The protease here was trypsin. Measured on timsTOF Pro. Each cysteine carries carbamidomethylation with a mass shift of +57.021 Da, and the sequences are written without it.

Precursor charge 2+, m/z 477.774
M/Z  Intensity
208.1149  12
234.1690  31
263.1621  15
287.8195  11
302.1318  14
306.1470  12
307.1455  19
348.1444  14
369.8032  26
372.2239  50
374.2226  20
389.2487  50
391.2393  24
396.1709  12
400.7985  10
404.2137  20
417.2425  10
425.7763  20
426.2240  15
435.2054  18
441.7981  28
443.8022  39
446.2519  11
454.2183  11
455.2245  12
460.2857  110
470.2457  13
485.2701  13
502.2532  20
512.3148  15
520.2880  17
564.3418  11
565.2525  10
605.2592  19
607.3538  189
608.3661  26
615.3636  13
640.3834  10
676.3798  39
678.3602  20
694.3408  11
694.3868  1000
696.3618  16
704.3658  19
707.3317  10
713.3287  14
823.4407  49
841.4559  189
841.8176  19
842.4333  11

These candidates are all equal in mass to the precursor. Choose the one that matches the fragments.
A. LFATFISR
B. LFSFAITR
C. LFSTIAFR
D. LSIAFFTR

B
Matches among the b and y ions: 2 for A, 5 for B, 3 for C and 1 for D.

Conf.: 99%
Peak annotations:
ion	m/z
y3-NH3	372.2239
y3	389.2487
y4	460.2857
y5	607.3538
y6-H2O	676.3798
y6	694.3868
y7-H2O	823.4407
y7	841.4559